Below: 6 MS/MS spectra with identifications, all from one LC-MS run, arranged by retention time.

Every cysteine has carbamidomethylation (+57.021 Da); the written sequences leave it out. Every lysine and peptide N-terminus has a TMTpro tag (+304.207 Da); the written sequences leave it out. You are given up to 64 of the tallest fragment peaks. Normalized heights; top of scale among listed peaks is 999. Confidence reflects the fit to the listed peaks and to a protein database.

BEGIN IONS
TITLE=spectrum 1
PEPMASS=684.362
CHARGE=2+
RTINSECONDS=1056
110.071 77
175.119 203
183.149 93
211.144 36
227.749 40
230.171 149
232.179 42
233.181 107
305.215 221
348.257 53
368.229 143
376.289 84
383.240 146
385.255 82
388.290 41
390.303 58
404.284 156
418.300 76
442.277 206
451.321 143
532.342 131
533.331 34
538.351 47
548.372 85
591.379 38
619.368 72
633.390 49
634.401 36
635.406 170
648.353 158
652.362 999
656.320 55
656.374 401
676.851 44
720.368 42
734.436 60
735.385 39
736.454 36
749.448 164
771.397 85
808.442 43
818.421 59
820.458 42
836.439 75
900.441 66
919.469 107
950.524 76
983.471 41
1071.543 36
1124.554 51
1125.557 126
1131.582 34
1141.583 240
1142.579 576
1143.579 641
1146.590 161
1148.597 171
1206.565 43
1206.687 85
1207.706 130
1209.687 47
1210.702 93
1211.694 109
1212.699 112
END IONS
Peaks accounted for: 652.36 [prec-CH4SO++] | 656.37 [y6-CH4SO] | 305.22 [tag ion] | 175.12 [y1] | 648.35 [b3] | 404.28 [b1] | 368.23 [y3-NH3] | 919.47 [b6-CH4SO] | 771.40 [y7-CH4SO] | 376.29 [a1] | 385.26 [y3] | 836.44 [b5] | 900.44 [y8-CH4SO] | 818.42 [b5-H2O] | 808.44 [a5] | 720.37 [y6] | 983.47 [b6] | 735.39 [b4] | 533.33 [b2]
Peptide call: VEDSTM[Oxidation]PIR [fairly confident, 90%]
Calculated monoisotopic mass: 1366.7087 Da
Explained intensity: 38%
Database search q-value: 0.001

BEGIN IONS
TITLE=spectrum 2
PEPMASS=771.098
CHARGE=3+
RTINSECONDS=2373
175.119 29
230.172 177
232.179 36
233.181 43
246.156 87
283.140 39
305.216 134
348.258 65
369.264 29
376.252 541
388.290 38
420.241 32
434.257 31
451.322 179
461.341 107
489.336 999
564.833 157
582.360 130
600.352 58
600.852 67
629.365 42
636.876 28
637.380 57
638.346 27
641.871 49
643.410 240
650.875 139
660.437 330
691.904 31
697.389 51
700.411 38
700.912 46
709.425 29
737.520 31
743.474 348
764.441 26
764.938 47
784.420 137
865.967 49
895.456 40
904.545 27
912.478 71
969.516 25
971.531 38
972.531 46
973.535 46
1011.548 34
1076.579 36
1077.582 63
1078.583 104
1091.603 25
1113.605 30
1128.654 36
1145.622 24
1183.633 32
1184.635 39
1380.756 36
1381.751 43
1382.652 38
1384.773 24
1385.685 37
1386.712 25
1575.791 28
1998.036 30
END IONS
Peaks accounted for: 451.32 [y1] | 564.83 [b4++] | 650.88 [b6++] | 784.42 [y4] | 305.22 [tag ion] | 582.36 [y2] | 912.48 [y5] | 600.85 [b5++ M+1] | 600.35 [b5++] | 697.39 [y3] | 641.87 [b6-H2O++] | 764.94 [b8++ M+1] | 700.91 [b7++ M+1] | 895.46 [y5-NH3] | 1184.64 [y8 M+1] | 700.41 [b7++] | 1128.65 [b4] | 1011.55 [y6] | 1183.63 [y8] | 737.52 [b1] | 691.90 [b7-NH3++] | 369.26 [b1++] | 764.44 [b8++]
Peptide call: KFEDATVQSDMK [confident, 99%]
Calculated monoisotopic mass: 2310.2711 Da
Explained intensity: 28%
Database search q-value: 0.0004

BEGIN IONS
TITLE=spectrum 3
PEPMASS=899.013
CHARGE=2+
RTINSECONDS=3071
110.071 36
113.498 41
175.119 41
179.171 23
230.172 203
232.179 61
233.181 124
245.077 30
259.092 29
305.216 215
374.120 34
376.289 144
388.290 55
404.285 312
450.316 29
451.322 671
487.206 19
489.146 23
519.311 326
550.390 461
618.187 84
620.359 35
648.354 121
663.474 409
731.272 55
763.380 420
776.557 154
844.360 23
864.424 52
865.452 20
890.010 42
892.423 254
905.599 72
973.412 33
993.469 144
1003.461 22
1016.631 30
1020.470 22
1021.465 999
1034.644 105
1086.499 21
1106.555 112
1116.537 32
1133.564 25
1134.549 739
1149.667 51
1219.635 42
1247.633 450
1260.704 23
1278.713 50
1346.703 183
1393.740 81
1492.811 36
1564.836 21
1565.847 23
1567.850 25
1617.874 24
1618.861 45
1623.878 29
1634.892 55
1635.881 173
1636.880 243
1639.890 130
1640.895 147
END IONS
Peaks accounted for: 1021.47 [b6] | 1134.55 [b7] | 451.32 [y1] | 550.39 [y2] | 1247.63 [b8] | 763.38 [b4] | 663.47 [y3] | 519.31 [b2] | 404.29 [b1] | 892.42 [b5] | 305.22 [tag ion] | 1346.70 [b9] | 776.56 [y4] | 993.47 [a6] | 376.29 [a1] | 648.35 [b3] | 1106.56 [a7] | 1034.64 [y6] | 1393.74 [y9] | 905.60 [y5] | 864.42 [a5] | 1149.67 [y7] | 1278.71 [y8] | 890.01 [prec-H2O++] | 1219.64 [a8] | 620.36 [a3] | 374.12 [internal-EDE] | 1116.54 [b7-H2O] | 245.08 [internal-DE] | 1016.63 [y6-H2O] | 259.09 [internal-EE] | 1260.70 [y8-H2O] | 489.15 [internal-DEDE] | 1003.46 [b6-H2O] | 487.21 [internal-DEEI]
Peptide call: VDEDEEIIVK [confident, 99%]
Calculated monoisotopic mass: 1796.0064 Da
Explained intensity: 79%
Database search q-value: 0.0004

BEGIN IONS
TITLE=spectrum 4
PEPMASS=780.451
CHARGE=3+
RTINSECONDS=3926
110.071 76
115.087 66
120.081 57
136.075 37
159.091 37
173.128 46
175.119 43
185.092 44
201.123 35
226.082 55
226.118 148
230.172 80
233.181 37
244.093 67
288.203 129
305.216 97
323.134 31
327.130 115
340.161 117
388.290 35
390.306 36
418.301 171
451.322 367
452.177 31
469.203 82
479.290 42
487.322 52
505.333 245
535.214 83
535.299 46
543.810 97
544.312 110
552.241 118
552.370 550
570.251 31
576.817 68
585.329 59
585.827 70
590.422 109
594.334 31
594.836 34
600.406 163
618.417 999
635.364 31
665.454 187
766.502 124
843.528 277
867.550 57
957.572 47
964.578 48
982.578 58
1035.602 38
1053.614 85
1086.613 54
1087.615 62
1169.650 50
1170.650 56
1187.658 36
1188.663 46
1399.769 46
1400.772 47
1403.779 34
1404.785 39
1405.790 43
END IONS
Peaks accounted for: 618.42 [b3] | 552.37 [y2] | 451.32 [y1] | 843.53 [b5] | 505.33 [b2] | 665.45 [y3] | 418.30 [b1] | 600.41 [b3-H2O] | 226.12 [internal-PQ] | 766.50 [y4] | 340.16 [internal-PQN] | 590.42 [a3] | 305.22 [tag ion] | 1053.61 [y7] | 469.20 [internal-PQNE] | 244.09 [internal-NE] | 1087.62 [b7 M+1] | 982.58 [y6] | 867.55 [y5] | 1170.65 [b8-H2O M+1] | 226.08 [internal-NE-H2O] | 1086.61 [b7] | 487.32 [b2-H2O] | 1169.65 [b8-H2O] | 957.57 [b6] | 1188.66 [b8 M+1] | 173.13 [internal-SL-CO] | 1035.60 [y7-H2O] | 1187.66 [b8] | 390.31 [a1] | 201.12 [internal-SL] | 570.25 [internal-PQNET]
Peptide call: LSLPQNETVADTTLTK [confident, 99%]
Calculated monoisotopic mass: 2338.3241 Da
Explained intensity: 71%
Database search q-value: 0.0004

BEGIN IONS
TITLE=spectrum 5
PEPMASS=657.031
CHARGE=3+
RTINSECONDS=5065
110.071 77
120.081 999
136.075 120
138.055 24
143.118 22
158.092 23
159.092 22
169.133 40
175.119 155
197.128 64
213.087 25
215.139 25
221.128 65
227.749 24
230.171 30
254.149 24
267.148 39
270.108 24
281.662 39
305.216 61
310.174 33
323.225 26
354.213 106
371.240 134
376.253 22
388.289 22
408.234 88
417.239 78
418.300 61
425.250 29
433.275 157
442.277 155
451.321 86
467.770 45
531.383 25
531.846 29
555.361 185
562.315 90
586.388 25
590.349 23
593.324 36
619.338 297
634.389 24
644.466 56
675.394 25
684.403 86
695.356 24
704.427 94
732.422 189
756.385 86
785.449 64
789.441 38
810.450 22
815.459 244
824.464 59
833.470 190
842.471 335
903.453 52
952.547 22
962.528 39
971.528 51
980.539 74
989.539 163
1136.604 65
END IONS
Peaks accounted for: 120.08 [F immonium] | 842.47 [y8] | 619.34 [b3] | 815.46 [b5-H2O] | 833.47 [b5] | 732.42 [b4] | 555.36 [y5] | 989.54 [y9] | 433.28 [b1] | 442.28 [y4] | 175.12 [y1] | 371.24 [y3] | 354.21 [y3-NH3] | 704.43 [a4] | 562.32 [b2] | 684.40 [y6] | 980.54 [b6] | 1136.60 [y10] | 197.13 [internal-PV] | 785.45 [y7] | 305.22 [tag ion] | 824.46 [y8-H2O] | 971.53 [y9-H2O] | 169.13 [internal-PV-CO] | 962.53 [b6-H2O] | 425.25 [y4-NH3] | 215.14 [internal-LT] | 158.09 [y1-NH3] | 952.55 [a6]
Peptide call: QEGLTFFGTELAPVR [confident, 99%]
Calculated monoisotopic mass: 1968.0641 Da
Explained intensity: 74%
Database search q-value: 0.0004

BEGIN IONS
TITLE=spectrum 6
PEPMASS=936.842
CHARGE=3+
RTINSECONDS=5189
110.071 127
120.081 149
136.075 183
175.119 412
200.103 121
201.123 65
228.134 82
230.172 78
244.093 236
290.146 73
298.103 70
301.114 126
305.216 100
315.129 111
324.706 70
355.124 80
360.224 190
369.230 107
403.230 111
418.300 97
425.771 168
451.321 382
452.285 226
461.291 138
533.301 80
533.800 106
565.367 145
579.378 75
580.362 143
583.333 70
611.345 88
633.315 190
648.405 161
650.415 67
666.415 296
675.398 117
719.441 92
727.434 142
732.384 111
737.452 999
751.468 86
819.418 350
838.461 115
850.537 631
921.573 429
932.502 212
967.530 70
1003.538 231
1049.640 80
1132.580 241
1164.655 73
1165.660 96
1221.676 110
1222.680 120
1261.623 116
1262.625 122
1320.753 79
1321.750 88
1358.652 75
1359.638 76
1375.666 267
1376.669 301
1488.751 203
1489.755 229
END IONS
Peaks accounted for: 737.45 [b4] | 850.54 [b5] | 921.57 [b6] | 175.12 [y1] | 819.42 [y7] | 1376.67 [y12 M+1] | 666.42 [b3] | 1375.67 [y12] | 1132.58 [y10] | 244.09 [internal-QD] | 1003.54 [y9] | 1489.76 [y13 M+1] | 452.29 [b1] | 932.50 [y8] | 1488.75 [y13] | 633.32 [y5] | 648.41 [b3-H2O] | 120.08 [F immonium] | 565.37 [b2] | 301.11 [internal-QDG] | 1262.63 [y11 M+1] | 200.10 [internal-AQ] | 1222.68 [b9 M+1] | 1261.62 [y11] | 403.23 [y3] | 315.13 [internal-AQD] | 732.38 [y6] | 1221.68 [b9] | 305.22 [tag ion] | 1165.66 [b8 M+1] | 719.44 [b4-H2O] | 1321.75 [b10 M+1] | 228.13 [internal-IN] | 1049.64 [b7] | 1320.75 [b10] | 1358.65 [y12-NH3] | 290.15 [y2] | 1164.66 [b8] | 201.12 [internal-LS]
Peptide call: FLTALAQDGVINEEALSVTELDR [confident, 99%]
Calculated monoisotopic mass: 2807.4877 Da
Explained intensity: 73%
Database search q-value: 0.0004

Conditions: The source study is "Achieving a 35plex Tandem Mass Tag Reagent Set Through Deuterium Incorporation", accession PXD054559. organism=Homo sapiens. Conditions of this sample: material: cells. The proteins were cleaved with trypsin. Which fragmentation method? HCD.